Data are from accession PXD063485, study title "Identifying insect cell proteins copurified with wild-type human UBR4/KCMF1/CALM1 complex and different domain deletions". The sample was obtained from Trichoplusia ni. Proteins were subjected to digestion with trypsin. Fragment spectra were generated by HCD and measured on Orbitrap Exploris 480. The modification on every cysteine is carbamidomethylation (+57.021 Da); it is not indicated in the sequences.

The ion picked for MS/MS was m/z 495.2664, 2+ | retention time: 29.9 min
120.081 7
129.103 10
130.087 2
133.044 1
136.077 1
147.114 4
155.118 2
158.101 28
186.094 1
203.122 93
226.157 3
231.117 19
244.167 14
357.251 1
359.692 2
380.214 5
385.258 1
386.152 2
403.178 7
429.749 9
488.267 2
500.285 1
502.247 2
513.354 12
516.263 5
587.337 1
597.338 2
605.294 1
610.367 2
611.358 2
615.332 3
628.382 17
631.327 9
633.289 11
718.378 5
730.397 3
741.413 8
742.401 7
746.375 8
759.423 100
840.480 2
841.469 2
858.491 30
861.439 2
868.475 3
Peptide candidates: {"MVMDRLPK": 0.99}
Elemental formula: C42H76N12O11S2
Calculated monoisotopic mass: 988.5198 Da
Mass error: -1.6 ppm
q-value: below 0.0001
Protein match: Cleavage and polyadenylation specificity factor subunit 6 (LOC113500207, A0A7E5W943)
Position in protein: 142-149
Precursor neutral mass: 988.518 Da
Marked peaks: y1-H2O at 129.103 | y1-NH3 at 130.087 | y1 at 147.114 | a2 at 203.122 | y2-H2O at 226.157 | b2 at 231.117 | y2 at 244.167 | y3 at 357.251 | y6(2+) at 380.214 | int(MDR) at 403.178 | y7(2+) at 429.749 | int(VMDR) at 502.247 | y4 at 513.354 | int(MDRL) at 516.263 | a5 at 605.294 | y5-H2O at 610.367 | y5-NH3 at 611.358 | y5 at 628.382 | b5 at 633.289 | a6 at 718.378 | y6-H2O at 741.413 | y6-NH3 at 742.401 | b6 at 746.375 | y6 at 759.423 | y7-H2O at 840.480 | y7-NH3 at 841.469 | y7 at 858.491